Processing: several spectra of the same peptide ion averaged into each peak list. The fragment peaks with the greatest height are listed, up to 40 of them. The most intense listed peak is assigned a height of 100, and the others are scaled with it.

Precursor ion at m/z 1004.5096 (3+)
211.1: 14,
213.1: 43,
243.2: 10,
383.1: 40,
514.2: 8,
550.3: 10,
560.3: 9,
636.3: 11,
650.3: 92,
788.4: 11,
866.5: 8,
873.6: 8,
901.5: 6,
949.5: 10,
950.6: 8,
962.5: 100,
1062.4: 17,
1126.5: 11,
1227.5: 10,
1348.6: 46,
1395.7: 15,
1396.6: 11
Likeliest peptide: ALVEEGYEVVLVNSNPATIM(+15.99)TDPGLAHR (0.90)
Mods: oxidation on M20
Explained intensity: 59%
Cleavages seen: 7 of 27
Peak labels:
383.1 y3
650.3 y6
866.5 y8
1126.5 y10
1227.5 y11
1395.7 y13
962.5 y18^2
514.2 a5
1396.6 y13+i

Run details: Organism: Zea mays. Fragment ions were generated by HCD. Fragment m/z values are accurate only to about 0.5.